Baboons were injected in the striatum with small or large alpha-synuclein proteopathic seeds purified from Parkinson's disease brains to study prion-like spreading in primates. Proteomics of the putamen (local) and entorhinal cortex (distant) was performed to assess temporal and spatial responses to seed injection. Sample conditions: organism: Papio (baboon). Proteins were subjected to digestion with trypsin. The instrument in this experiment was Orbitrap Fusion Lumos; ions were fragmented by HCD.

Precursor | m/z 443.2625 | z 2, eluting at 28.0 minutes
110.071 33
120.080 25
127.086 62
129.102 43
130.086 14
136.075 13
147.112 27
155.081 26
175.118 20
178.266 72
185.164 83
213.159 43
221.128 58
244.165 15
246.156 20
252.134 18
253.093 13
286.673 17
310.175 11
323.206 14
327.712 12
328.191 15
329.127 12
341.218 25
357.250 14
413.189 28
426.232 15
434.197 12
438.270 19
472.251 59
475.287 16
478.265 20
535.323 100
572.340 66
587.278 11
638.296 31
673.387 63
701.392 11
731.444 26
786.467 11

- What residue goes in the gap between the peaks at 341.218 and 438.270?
  A residue mass of 97.053, that of proline (P), matches the observed gap of 97.052.

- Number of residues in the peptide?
  The peptide is 9 residues long.

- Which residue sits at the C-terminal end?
  Lysine, K.

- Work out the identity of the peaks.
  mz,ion
147.11,y(1)
244.17,y(2)
341.22,y(3)
438.27,y(4)
535.32,y(5)
731.44,y(7)
155.08,b(2)
252.13,b(3)
129.10,y(1)-H2O
130.09,y(1)-NH3
323.21,y(3)-H2O
127.09,a(2)

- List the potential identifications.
  GPPVPPPPK - 0.99

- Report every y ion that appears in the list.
  y1, y2, y3, y4, y5 and y7.

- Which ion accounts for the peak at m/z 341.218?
  m/z 341.218, ion y(3), the last 3 residues (PPK), charge 1+.

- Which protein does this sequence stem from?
  Bridging integrator 1 (BIN1, A0A2I3M3Q0, Papio anubis), residues 338 to 346.